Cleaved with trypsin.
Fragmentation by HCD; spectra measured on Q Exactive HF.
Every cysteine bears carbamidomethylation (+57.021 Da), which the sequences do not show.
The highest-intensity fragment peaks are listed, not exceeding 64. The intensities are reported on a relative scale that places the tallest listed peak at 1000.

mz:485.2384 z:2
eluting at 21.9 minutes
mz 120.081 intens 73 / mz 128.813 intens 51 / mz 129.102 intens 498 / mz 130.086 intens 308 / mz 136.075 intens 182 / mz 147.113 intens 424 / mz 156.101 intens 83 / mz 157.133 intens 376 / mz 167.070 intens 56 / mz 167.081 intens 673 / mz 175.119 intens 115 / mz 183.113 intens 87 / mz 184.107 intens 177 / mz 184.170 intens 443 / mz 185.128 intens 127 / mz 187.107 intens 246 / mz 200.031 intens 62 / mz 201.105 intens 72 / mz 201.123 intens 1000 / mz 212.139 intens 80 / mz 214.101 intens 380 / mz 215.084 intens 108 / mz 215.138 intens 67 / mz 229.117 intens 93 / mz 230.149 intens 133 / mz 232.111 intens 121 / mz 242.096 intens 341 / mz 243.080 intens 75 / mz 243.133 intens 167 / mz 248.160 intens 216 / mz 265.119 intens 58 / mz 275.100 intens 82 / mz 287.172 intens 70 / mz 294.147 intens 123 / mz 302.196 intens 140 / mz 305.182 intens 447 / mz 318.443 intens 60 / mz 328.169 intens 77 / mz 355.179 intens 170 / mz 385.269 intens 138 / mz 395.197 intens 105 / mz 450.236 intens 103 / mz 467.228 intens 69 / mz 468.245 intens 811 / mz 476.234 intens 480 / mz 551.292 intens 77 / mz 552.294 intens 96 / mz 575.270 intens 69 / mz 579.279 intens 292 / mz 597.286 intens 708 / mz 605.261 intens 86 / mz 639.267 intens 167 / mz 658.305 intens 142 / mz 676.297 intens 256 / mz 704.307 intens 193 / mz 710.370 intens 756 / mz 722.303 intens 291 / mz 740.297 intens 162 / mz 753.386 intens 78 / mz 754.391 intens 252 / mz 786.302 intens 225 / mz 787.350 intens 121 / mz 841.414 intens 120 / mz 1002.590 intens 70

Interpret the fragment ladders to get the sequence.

The neutral mass of the precursor (m/z 485.2384, 2+) is 968.462 Da.

Here is the y series, read from the C-terminus and starting from water plus a proton (19.018):
y1 147.113: +128.095 = K
y2 248.160: +101.047 = T
y3 305.182: +57.022 = G
y4 468.245: +163.063 = Y
y5 597.286: +129.041 = E
y6 710.370: +113.084 = L/I
y7 841.414: +131.044 = M
From the last y ion up to MH+: 128.06 = Q

Record: peptide QMIEYGTK, matched; mass 968.464 Da, calculated. The ladders do not distinguish L from I.

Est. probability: 0.99
Annotated peaks: 129.102 -> y1-H2O; 130.086 -> y1-NH3; 136.075 -> Imm-Y; 147.113 -> y1; 215.138 -> internal IE-CO; 230.149 -> y2-H2O; 232.111 -> a2; 242.096 -> b2-H2O; 243.080 -> b2-NH3; 243.133 -> internal IE; 248.160 -> y2; 287.172 -> y3-H2O; 305.182 -> y3; 355.179 -> b3-H2O; 450.236 -> y4-H2O; 468.245 -> y4; 476.234 -> parent-H2O++; 579.279 -> y5-H2O; 597.286 -> y5; 704.307 -> b6-H2O; 710.370 -> y6; 841.414 -> y7